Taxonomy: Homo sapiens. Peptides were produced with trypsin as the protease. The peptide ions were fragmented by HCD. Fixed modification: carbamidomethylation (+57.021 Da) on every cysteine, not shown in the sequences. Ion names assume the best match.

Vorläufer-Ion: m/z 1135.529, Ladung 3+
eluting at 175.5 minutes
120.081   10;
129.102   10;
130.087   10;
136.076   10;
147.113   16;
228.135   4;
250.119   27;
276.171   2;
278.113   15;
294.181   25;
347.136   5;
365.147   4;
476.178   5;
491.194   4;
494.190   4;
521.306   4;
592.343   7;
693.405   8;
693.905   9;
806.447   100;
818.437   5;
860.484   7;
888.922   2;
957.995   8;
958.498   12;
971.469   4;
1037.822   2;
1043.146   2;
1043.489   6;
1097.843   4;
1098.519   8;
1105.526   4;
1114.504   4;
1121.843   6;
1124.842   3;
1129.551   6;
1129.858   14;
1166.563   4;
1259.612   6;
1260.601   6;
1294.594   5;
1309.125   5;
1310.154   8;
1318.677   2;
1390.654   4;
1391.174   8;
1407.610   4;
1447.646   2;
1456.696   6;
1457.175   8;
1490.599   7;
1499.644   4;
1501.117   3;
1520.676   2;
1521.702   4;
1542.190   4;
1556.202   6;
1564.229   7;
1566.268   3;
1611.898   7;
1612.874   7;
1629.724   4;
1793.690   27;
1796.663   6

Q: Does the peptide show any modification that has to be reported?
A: The answer is no.

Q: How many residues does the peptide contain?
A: Its length is 30 residues.

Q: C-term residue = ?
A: Lysine, written K.

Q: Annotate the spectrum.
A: [(147.113, "y1 +K"), (294.181, "y2 +F"), (521.306, "y5 +GGI"), (592.343, "y6 +A"), (818.437, "y8 +PE"), (693.405, "y13^2"), (1611.898, "y15 +PE"), (806.447, "y15^2"), (957.995, "y18^2 +GMD"), (1259.612, "y23^2"), (1309.125, "y24^2 +V"), (1390.654, "y25^2 +Y"), (1564.229, "y28^2 +SEM"), (278.113, "b2 +NY"), (365.147, "b3 +S"), (494.190, "b4 +E"), (1490.599, "b12"), (1793.690, "b15 +GMD"), (1499.644, "b27^2"), (1556.202, "b28^2 +I"), (1629.724, "b29^2 +F"), (129.102, "y1-H2O"), (130.087, "y1-NH3"), (276.171, "y2-H2O"), (347.136, "b3-H2O"), (476.178, "b4-H2O"), (250.119, "a2"), (1129.858, "prec-NH3^3"), (228.135, "internal GGI"), (120.081, "F immonium"), (136.076, "Y immonium"), (693.905, "y13^2 iso1"), (958.498, "y18^2 iso1")]

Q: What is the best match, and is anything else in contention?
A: NYSEMYVTCARDGMDPEGLLRQPEAGGIFK (confident)

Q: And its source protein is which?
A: Regucalcin (RGN, Q15493), residues 254 to 283.

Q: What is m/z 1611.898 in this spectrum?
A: The ion at m/z 1611.898 is y15, corresponding to the last 15 residues (PEGLLRQPEAGGIFK), charge 1+.